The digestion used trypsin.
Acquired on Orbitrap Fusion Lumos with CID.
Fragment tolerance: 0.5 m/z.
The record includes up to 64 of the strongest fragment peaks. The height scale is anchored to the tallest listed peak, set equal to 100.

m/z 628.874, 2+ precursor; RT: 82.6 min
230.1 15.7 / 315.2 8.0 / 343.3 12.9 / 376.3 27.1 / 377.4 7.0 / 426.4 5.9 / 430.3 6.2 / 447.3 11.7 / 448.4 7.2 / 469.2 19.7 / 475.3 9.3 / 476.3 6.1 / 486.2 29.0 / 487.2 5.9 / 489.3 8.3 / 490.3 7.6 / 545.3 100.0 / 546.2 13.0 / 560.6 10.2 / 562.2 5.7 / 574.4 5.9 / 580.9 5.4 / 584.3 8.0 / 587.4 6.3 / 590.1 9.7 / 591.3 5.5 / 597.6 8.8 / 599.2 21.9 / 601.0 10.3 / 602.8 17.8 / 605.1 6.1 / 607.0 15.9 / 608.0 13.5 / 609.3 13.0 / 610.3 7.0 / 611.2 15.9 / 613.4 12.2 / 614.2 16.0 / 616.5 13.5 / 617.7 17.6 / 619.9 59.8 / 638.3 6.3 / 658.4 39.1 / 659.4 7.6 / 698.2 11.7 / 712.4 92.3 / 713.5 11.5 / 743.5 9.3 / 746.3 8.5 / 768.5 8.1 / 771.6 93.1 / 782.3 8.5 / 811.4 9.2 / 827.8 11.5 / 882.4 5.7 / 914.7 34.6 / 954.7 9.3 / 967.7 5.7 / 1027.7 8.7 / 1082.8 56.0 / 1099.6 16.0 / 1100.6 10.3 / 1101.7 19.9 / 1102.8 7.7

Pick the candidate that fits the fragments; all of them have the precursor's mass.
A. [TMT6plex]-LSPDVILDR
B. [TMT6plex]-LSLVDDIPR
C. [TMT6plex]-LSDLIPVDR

Candidate C: [TMT6plex]-LSDLIPVDR. Matching b and y ions: 6 for A, 5 for B and 12 for C.

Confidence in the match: 99%
Peak identities:
315.2	a_1
343.3	b_1
430.3	b_2
469.2	y_4-NH3
486.2	y_4
487.2	y_4 isotope
545.3	b_3
546.2	b_3 isotope
599.2	y_5
619.9	precursor-H2O^2+
658.4	b_4
659.4	b_4 isotope
712.4	y_6
713.5	y_6 isotope
771.6	b_5
914.7	y_8
967.7	b_7
1082.8	b_8